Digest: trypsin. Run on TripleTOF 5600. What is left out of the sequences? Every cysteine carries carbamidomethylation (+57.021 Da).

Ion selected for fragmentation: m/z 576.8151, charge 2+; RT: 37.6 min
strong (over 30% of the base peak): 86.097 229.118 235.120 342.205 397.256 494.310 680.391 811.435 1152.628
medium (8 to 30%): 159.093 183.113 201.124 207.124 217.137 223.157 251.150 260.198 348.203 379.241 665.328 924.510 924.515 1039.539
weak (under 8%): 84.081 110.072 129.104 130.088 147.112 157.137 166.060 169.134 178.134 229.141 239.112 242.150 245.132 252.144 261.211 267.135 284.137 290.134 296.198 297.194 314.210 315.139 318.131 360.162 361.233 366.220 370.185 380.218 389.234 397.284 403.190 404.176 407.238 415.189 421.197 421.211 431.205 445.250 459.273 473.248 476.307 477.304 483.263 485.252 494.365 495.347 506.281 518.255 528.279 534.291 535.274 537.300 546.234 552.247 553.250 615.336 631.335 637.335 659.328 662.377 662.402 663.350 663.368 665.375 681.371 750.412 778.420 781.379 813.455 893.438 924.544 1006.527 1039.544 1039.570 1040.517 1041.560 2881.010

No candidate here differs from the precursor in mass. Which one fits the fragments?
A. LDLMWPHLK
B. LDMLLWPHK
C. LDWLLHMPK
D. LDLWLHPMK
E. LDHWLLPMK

It's A: LDLMWPHLK.

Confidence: confident
Peak annotations:
mz,ion
494.310,y4
235.120,int PH
680.391,y5
86.097,imm L/I
397.256,y3
229.118,b2
811.435,y6
1152.628,p
342.205,b3
201.124,a2
251.150,int HL
924.510,y7
1039.539,y8
348.203,int PHL
223.157,int HL-CO
159.093,imm W
260.198,y2
207.124,int PH-CO
217.137,int LM-CO
360.162,int DLM
659.328,b5
421.197,int WPH
110.072,imm H
290.134,int MW-CO
473.248,b4
318.131,int MW
314.210,a3
245.132,int LM
130.088,y1-NH3
147.112,y1
1006.527,b8
445.250,a4
663.368,y5-NH3
893.438,b7
84.081,imm K-NH3
129.104,y1-H2O